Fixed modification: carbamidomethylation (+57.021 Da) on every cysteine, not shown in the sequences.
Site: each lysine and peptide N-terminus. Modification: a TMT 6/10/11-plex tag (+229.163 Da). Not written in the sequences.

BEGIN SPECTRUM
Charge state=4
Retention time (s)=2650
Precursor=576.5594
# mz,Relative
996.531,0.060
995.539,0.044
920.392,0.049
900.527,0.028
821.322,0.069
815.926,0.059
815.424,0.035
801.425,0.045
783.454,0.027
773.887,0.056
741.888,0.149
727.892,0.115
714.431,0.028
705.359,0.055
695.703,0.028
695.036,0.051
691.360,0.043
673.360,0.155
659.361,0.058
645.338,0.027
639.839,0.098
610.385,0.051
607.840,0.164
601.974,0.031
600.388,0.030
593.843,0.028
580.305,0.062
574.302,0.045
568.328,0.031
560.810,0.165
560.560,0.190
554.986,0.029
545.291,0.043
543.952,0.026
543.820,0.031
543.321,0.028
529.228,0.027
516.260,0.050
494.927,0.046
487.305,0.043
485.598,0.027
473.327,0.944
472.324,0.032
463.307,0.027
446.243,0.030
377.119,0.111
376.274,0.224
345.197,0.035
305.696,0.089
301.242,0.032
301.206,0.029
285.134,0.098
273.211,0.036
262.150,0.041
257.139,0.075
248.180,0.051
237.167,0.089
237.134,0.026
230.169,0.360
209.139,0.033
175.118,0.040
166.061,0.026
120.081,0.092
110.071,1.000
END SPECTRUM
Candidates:
  DTQAM(ox)KEMHFHPK, probability 85%
  DTQAMKEM(ox)HFHPK, probability 15%
The peaks do not settle the modification site.
PTMs: oxidation on M5
Theoretical neutral mass: 2302.2171 Da
Mass error: -3.7 ppm
Share of listed intensity explained: 64%
Measured neutral mass: 2302.208 Da
Fragment ions for the leading candidate: imm(H) = 110.07 | imm(F) = 120.08 | cleaved tag = 230.17 | y2++ = 237.17 | HF-CO internal = 257.14 | HF internal = 285.13 | y3++ = 305.70 | b1 = 345.20 | y1 = 376.27 | b2 = 446.24 | y2 = 473.33 | KE internal = 487.31 | b9+++ = 516.26 | p-CH4SO++++ = 560.56 | p-CH4SO++++ isotope = 560.81 | b3 = 574.30 | y3 = 610.39 | b7++ = 639.84 | b4 = 645.34 | b8++ = 705.36 | b9++ = 773.89

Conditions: Sample: Mus musculus. Sample conditions: material: CD4+ T cell blasts; extract: streptavidin affinity purification; mixed: p110δ-AviTag vs control pull-down, unstimulated vs TCR-stimulated. Digestion protease: trypsin. Data were collected with HCD fragmentation on Q Exactive Plus.